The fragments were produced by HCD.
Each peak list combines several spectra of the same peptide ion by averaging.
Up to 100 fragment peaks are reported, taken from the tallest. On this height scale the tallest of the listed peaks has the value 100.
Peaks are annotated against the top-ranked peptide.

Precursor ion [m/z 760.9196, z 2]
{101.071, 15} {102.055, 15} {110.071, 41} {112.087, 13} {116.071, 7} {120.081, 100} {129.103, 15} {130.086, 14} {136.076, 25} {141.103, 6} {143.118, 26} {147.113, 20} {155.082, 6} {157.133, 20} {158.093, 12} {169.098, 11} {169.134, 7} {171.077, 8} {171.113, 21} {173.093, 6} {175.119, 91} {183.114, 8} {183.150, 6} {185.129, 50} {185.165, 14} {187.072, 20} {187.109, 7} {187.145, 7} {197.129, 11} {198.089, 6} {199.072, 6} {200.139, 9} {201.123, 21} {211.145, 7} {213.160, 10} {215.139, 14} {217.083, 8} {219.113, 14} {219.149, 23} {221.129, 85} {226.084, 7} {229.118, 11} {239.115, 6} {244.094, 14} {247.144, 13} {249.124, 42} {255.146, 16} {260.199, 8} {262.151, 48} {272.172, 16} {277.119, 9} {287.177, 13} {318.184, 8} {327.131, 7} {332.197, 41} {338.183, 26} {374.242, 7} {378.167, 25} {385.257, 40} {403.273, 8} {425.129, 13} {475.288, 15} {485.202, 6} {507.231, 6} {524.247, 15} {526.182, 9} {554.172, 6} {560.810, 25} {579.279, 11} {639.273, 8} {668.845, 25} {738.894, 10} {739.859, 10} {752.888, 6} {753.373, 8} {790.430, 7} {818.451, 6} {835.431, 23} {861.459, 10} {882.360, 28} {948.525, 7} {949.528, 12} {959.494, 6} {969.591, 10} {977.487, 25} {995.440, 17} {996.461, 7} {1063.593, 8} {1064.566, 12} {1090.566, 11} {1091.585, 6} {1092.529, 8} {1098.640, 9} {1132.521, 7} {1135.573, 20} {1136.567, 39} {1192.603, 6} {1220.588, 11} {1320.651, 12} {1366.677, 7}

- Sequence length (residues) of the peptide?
  Residue count: 15.

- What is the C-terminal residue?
  It is lysine (K).

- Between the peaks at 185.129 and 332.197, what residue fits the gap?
  The observed gap, 147.068, agrees with the residue mass of phenylalanine (F), 147.068.

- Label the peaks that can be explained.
  147.113 -> y1 | 260.199 -> y2 | 374.242 -> y3 | 475.288 -> y4 | 977.487 -> y10 | 1090.566 -> y11 | 185.129 -> b2 | 332.197 -> b3 | 129.103 -> y1-H2O | 130.086 -> y1-NH3 | 959.494 -> y10-H2O | 157.133 -> a2 | 318.184 -> AFV internal | 102.055 -> immonium E | 120.081 -> immonium F | 1091.585 -> y11 M+1

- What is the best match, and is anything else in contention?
  IAFVIGGTSAETNLK
Estimated confidence: 0.99
Close rivals: none in contention

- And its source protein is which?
  Fumarate hydratase class I, aerobic (fumA, P0AC33), residues 229 to 243 (other genes whose proteins hold it: 1).